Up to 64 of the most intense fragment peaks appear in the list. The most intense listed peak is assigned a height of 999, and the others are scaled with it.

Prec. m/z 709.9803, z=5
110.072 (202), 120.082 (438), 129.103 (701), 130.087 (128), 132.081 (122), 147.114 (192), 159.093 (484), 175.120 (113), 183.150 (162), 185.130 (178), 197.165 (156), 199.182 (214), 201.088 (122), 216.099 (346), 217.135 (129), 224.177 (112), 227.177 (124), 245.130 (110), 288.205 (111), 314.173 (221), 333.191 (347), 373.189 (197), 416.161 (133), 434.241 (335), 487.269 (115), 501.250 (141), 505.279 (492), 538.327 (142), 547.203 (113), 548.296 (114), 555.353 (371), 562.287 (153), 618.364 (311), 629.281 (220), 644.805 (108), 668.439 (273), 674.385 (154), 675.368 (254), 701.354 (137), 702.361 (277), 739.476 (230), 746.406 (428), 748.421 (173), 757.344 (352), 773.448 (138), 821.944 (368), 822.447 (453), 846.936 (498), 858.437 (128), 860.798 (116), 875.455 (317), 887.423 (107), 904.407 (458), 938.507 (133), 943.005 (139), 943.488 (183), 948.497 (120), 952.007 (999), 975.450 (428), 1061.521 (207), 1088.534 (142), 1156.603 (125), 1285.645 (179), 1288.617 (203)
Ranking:
1. KLIAEIAFQYRHGDPIPRVEYTAEEIATWK picked at isotope +1 [highly likely, 90%]
Modifications: none; Formula: C164H250N42O46; Explained intensity: 56%; Protein match: Tyrosine 3-monooxygenase (TH, P07101); Residues: 235-264; Precursor neutral mass: 3544.865 Da (M+1 peak); Residues the ladder does not order: K1-E5, F8-D14, P15-I16, P17-E25
Labelled peaks: 952.007 -> y16^2; 129.103 -> y1-18; 846.936 -> y14^2; 505.279 -> y4; 159.093 -> imm. W; 822.447 -> b14^2+i; 120.082 -> imm. F; 555.353 -> b5; 821.944 -> b14^2; 333.191 -> y2; 434.241 -> y3; 618.364 -> y5; 668.439 -> b6; 739.476 -> b7; 314.173 -> internal-IAE; 199.182 -> internal-LI-28; 110.072 -> imm. H; 147.114 -> y1; 943.488 -> y16-17^2; 185.130 -> internal-IA; 538.327 -> b5-17; 943.005 -> y16-18^2; 130.087 -> y1-17; 858.437 -> y7-18; 227.177 -> internal-LI; 201.088 -> internal-AE; 487.269 -> y4-18; 548.296 -> b14^3; 224.177 -> b2-18

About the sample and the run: Material from Homo sapiens was analysed. The protein sample was treated with trypsin for digestion. Precursor fragmentation: HCD.